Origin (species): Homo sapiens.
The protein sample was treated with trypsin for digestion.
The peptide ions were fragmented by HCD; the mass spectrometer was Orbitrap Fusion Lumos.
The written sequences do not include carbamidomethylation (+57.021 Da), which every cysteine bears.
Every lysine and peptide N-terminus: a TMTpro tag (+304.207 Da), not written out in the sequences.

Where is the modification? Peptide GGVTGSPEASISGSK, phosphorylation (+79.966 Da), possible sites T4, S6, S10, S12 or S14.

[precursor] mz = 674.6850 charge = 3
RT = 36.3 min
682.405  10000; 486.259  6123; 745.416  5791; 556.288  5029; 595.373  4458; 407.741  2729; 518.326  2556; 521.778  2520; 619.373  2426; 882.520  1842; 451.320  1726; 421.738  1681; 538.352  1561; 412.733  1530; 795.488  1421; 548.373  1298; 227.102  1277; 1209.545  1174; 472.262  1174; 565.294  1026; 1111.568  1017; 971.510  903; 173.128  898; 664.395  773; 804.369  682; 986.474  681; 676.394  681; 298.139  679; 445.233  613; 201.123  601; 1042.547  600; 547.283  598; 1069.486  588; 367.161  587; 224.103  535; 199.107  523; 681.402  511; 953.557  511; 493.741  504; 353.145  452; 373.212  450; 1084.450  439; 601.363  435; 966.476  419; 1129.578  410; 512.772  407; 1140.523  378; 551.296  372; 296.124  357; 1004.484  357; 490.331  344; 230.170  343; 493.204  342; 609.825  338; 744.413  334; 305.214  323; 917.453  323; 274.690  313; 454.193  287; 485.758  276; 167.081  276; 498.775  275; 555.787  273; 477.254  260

The signal assigned to b4 at 619.373 and b5 at 676.394 is compatible with S6 and not with T4. Compatible with y6 at 882.520, y7 at 953.557 and b8 at 1069.486: S6. Not compatible: S10. It is S6, and not S12, that fits y4 at 682.405, y5 at 795.488 and y6 at 882.520. The modification lies on S6, hence GGVTGS[Phospho]PEASISGSK.

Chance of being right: 0.99
Interpreted peaks:
| m/z | ion |
|---|---|
| 173.13 | VT-28 internal |
| 199.11 | PE-28 internal |
| 201.12 | VT internal |
| 227.10 | PE internal |
| 298.14 | PEA internal |
| 305.21 | whole tag |
| 451.32 | y1 |
| 490.33 | a3 |
| 518.33 | b3 |
| 538.35 | y2 |
| 595.37 | y3 |
| 601.36 | b4-18 |
| 619.37 | b4 |
| 664.40 | y4-18 |
| 676.39 | b5 |
| 682.41 | y4 |
| 745.42 | b6-98 |
| 795.49 | y5 |
| 882.52 | y6 |
| 953.56 | y7 |
| 971.51 | b8-98 |
| 1042.55 | b9-98 |
| 1069.49 | b8 |
| 1129.58 | b10-98 |
| 1140.52 | b9 |
| 1209.55 | b10-18 |